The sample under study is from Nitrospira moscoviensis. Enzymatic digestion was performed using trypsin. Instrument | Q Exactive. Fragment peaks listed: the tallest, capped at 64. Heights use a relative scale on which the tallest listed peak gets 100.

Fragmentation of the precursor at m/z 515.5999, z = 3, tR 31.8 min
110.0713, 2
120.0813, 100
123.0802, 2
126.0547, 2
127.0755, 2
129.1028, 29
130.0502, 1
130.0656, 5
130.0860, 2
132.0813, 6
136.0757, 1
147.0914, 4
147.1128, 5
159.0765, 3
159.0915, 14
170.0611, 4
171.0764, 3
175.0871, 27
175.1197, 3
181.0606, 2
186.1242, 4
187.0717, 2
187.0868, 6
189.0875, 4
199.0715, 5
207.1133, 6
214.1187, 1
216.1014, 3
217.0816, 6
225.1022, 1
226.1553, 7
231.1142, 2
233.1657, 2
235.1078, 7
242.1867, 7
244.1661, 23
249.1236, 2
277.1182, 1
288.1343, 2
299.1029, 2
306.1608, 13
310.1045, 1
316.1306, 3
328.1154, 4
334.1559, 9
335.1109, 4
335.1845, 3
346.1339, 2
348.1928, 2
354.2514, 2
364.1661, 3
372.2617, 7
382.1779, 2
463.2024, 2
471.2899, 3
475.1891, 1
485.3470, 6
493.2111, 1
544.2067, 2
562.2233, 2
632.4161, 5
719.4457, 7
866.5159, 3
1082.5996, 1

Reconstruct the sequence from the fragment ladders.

The neutral mass calculated from the precursor m/z 515.5999 and charge 3+ is 1543.778 Da.

The y ladder begins at 19.018 (water plus a proton) and is read from the C-terminus:
y1 147.1128: +128.0950 = K
y2 244.1661: +97.0533 = P
y3 372.2617: +128.0956 = K
y4 485.3470: +113.0853 = L/I
y5 632.4161: +147.0691 = F
y6 719.4457: +87.0296 = S
y7 866.5159: +147.0702 = F
y9 1082.5996: +216.0837 = a gap that could be C + L/I, or D + T, or E + S
The gap from the last y ion to the whole peptide (MH+) is 462.19, which corresponds to a stretch of undetermined residues

b series read N-terminus first; origin at a proton (1.007):
b2 334.1559: +333.1486 = a gap that could be F + W
b3 463.2024: +129.0465 = E

The steps fix [gap 333.1486]E[gap 216.0837]FSFLKPK, where a mass stands for residues that they leave open. Leu and Ile weigh the same, so both are written L.

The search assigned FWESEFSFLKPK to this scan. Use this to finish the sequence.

FW weighs 333.148, for the gap of 333.1486.
SE weighs 216.075, for the gap of 216.0837.
Total: 1543.771 Da calculated, 1543.778 Da from the precursor.

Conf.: 0.98
Annotated peaks: 120.0813 is immonium F, 129.1028 is y1-18, 244.1661 is y2, 159.0915 is immonium W, 306.1608 is a2, 334.1559 is b2, 226.1553 is y2-18, 719.4457 is y6, 242.1867 is internal-LK, 235.1078 is internal-FS, 372.2617 is y3, 207.1133 is internal-FS-28, 217.0816 is internal-ES, 485.3470 is y4, 632.4161 is y5, 199.0715 is internal-ES-18, 147.1128 is y1, 189.0875 is internal-ES-28, 316.1306 is internal-WE, 364.1661 is internal-FSF-18, 866.5159 is y7, 382.1779 is internal-FSF, 348.1928 is internal-SFL, 130.0860 is y1-17, 463.2024 is b3, 288.1343 is internal-WE-28, 354.2514 is y3-18, 249.1236 is internal-EF-28, 1082.5996 is y9, 277.1182 is internal-EF